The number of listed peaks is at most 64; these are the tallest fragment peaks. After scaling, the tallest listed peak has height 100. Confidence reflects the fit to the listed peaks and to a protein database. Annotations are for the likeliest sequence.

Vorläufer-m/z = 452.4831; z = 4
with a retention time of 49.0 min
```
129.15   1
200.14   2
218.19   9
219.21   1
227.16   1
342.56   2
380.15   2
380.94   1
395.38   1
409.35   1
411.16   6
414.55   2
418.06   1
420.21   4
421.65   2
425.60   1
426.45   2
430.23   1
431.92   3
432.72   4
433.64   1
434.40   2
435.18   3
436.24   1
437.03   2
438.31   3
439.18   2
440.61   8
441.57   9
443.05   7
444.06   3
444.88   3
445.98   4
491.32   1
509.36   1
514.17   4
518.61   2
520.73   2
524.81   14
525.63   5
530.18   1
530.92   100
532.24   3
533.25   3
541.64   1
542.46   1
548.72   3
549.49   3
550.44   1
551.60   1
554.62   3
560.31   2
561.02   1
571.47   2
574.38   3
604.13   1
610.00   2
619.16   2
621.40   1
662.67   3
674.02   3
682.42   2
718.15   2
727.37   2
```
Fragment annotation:
218.19	y2 +AK
524.81	b9++
574.38	b10++ +V
610.00	b11++ +A
674.02	b12++ +Q
530.92	b14+++ +KD
532.24	b5-H2O
Best match: HEGPEVNREVAQKDAK (confidence 99%)
Elemental formula: C75H123N25O27
Calculated monoisotopic mass: 1805.9020 Da
Precursor error: +0.7 ppm
Intensity explained: 49%
Backbone bonds with an ion: 5 of 15
Neutral mass: 1805.903 Da
Residues the ladder does not order: H1-E9, K13-D14, A15-K16

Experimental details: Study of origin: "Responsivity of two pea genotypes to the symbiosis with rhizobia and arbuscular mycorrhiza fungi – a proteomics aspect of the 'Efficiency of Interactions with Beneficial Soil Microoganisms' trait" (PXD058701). Sample source (organism): Lathyrus oleraceus. Sample conditions: strain: k-8274 (cv. Vendevil, highly responsive); material: root; treatment: Rhizobium leguminosarum bv. viciae RCAM 1026 + arbuscular mycorrhizal fungi; time: 4 weeks growth; medium: non-sterile soil. Enzymatic digestion was performed using trypsin. Acquisition: CID on LTQ Orbitrap. Fragment m/z values are accurate only to about 0.5.